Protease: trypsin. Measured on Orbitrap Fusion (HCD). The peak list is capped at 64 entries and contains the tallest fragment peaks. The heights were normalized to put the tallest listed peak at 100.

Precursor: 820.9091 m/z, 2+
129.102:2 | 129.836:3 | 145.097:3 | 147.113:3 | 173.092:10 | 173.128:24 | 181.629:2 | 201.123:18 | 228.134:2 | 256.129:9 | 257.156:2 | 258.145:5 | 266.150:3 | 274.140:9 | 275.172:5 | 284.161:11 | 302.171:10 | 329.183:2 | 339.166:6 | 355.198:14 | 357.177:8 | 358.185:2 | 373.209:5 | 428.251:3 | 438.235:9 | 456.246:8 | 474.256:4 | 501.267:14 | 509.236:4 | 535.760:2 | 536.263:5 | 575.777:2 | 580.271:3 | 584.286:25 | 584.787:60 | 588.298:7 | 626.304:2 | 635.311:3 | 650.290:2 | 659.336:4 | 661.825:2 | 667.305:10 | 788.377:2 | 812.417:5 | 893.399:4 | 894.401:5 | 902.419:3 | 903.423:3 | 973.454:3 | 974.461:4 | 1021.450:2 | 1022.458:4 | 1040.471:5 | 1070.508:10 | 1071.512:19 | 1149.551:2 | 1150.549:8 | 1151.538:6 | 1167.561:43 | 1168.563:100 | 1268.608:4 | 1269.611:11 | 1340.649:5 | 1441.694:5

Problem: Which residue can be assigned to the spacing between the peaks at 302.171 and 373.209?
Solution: The interval measures 71.038 and matches alanine (A), residue mass 71.037.

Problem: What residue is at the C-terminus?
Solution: K (lysine).

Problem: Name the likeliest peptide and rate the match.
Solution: TVTATPPANEASPEQK (99%)

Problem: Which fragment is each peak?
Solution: 129.102 [y1-H2O], 145.097 [int. TA-CO], 147.113 [y1], 173.092 [int. TA], 173.128 [a2], 201.123 [b2], 256.129 [int. ASP], 258.145 [y2-NH3], 266.150 [int. PPA], 274.140 [int. TAT], 275.172 [y2], 284.161 [b3-H2O], 302.171 [b3], 355.198 [b4-H2O], 373.209 [b4], 456.246 [b5-H2O], 474.256 [b5], 501.267 [y4], 509.236 [int. PPANE], 535.760 [y10^2], 575.777 [y11-NH3^2], 580.271 [int. PPANEA], 584.286 [y11^2], 588.298 [y5], 659.336 [y6], 788.377 [y7], 902.419 [y8], 973.454 [y9], 1070.508 [y10], 1149.551 [y11-H2O], 1167.561 [y11], 1268.608 [y12]

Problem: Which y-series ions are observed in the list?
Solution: y1, y2, y4, y5, y6, y7, y8, y9, y10, y11 and y12.